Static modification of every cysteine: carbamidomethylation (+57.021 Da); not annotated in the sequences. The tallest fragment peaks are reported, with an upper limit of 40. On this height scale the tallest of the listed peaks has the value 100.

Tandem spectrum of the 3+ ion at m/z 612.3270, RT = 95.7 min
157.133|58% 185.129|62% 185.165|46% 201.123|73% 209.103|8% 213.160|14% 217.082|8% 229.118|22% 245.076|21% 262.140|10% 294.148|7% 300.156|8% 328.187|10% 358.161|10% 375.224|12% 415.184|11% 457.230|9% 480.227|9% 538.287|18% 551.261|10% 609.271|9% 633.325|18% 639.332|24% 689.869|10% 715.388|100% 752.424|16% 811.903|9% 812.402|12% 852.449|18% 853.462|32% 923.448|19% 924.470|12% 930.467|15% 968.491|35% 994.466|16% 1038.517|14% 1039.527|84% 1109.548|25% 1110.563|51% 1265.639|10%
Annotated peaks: 185.165 a2, 213.160 b2, 300.156 internal-ELG, 328.187 b3, 358.161 internal-DEL, 415.184 internal-DELG, 457.230 b4, 633.325 y13^2+, 689.869 y14^2+, 715.388 y7, 811.903 y16^2+, 812.402 y16^2+ M+1, 852.449 y8, 1038.517 y10, 1109.548 y11, 1265.639 y13
Shortlist:
1. IVDELGVADAHPAGARPF, probable, 90%
Modified residues: none
Monoisotopic mass: 1833.9373 Da
Mass error: +11.9 ppm
Intensity explained: 34%
Bonds covered: 8 of 17
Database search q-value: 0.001
Cleavage: one end was not made by the enzyme
Residues whose order the peaks leave open: I1-V2, G6-V7, D9-A10, P12-F18

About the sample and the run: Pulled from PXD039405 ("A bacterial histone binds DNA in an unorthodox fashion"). Sample conditions: organism: Bdellovibrio bacteriovorus; material: cells; extract: whole cell extract; method: Q Exactive, HCD, 120 min gradient. For digestion, trypsin was used. For these spectra the fragmentation method was HCD.